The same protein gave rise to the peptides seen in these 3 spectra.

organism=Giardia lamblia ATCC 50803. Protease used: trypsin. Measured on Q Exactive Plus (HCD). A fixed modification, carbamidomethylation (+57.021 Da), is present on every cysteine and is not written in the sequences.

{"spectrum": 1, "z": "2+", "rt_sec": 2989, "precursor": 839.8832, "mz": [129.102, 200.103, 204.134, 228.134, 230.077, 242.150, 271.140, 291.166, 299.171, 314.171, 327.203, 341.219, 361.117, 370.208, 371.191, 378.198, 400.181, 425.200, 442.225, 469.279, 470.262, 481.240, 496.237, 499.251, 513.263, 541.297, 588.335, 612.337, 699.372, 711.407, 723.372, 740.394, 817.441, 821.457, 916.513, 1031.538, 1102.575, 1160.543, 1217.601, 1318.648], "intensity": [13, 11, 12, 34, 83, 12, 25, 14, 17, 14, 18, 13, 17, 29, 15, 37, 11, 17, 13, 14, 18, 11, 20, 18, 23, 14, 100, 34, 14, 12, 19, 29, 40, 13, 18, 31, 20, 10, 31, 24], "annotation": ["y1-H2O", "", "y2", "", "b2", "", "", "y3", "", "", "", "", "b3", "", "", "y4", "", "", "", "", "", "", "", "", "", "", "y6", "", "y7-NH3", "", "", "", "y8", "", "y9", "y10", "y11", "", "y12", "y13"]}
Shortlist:
1. DNMTDADVTQPISSGK (prob. 99%)

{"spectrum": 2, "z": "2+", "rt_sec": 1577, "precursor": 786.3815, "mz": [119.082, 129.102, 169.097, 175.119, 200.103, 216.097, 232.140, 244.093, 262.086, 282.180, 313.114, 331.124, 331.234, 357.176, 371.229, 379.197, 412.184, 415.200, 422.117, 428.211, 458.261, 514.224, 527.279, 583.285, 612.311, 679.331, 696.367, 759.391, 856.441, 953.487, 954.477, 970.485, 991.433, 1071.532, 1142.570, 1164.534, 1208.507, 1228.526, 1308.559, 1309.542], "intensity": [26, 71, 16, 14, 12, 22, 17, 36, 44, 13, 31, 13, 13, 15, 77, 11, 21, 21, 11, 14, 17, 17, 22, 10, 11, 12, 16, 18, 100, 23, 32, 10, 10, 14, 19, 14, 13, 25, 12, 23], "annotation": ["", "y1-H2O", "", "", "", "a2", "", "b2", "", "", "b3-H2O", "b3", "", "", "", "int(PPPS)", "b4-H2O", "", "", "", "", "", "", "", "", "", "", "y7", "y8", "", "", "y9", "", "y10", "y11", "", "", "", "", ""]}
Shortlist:
1. DQSVATNPPPSETTK (prob. 99%)

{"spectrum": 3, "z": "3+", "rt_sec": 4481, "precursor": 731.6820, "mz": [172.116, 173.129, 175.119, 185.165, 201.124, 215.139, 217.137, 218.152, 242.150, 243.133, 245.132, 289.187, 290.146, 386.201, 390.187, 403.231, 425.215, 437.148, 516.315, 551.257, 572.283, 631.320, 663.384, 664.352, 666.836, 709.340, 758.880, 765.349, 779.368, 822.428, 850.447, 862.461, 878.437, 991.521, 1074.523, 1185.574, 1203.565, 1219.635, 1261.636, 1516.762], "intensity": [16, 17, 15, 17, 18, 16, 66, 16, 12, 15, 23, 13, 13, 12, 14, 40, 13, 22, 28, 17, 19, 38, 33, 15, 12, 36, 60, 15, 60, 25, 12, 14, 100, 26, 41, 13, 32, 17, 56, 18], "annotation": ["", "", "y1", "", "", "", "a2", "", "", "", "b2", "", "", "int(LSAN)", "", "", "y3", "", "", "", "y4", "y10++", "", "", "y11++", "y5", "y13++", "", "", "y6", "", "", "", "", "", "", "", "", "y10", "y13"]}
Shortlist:
1. MLSANCPSAPDNIIHFSYR (prob. 99%)

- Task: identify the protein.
  Dynein intermediate chain (GL50803_0033218, A8BM39, Giardia intestinalis).

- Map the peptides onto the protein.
  MLSANCPSAPDNIIHFSYR (57-75), DQSVATNPPPSETTK (140-154), DNMTDADVTQPISSGK (449-464).

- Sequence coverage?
  Residues covered: 50; residues in the protein: 757; coverage: 7%.